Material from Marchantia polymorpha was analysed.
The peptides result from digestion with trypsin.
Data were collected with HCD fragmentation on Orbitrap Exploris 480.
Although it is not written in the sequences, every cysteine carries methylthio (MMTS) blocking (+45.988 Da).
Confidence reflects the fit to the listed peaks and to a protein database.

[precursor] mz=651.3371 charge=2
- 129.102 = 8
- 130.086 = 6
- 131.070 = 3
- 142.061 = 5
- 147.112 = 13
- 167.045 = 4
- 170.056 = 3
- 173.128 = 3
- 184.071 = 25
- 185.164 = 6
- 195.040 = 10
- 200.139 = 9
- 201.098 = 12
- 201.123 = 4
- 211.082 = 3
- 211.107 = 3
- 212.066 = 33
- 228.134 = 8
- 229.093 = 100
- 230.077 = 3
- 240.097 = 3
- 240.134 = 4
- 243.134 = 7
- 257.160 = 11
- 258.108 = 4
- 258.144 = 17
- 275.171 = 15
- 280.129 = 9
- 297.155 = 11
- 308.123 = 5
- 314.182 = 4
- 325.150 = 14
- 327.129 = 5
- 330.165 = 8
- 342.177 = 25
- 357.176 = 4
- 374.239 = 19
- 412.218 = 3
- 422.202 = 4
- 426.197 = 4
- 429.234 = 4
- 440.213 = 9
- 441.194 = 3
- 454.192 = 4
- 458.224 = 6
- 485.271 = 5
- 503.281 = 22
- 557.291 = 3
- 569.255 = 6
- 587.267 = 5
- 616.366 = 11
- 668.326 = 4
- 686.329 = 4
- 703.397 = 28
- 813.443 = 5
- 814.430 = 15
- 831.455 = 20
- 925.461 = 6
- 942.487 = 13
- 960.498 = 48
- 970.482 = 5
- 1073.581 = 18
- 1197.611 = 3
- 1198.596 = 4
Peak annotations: 147.11 y1; 275.17 y2; 374.24 y3; 503.28 y4; 616.37 y5; 703.40 y6; 831.46 y7; 960.50 y8; 1073.58 y9; 229.09 b2; 342.18 b3; 129.10 y1-H2O; 130.09 y1-NH3; 257.16 y2-H2O; 258.14 y2-NH3; 485.27 y4-H2O; 813.44 y7-H2O; 814.43 y7-NH3; 942.49 y8-H2O; 211.08 b2-H2O; 212.07 b2-NH3; 325.15 b3-NH3; 454.19 b4-NH3; 201.10 a2; 314.18 a3; 173.13 SI-CO internal; 200.14 NI-CO internal; 201.12 SI internal; 228.13 NI internal; 240.10 EQ-H2O internal; 243.13 IE internal; 258.11 EQ internal; 330.17 SIE internal; 357.18 NIE internal; 429.23 SIEV internal; 458.22 IEQS internal
Sequence: NNIEQSIEVQK
Certainty: almost certain, 99%
Mods: none; Calculated monoisotopic mass: 1300.6623 Da; Error: -2.0 ppm; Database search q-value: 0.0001; Measured neutral mass: 1300.660 Da; Order not fixed by the main ion series: none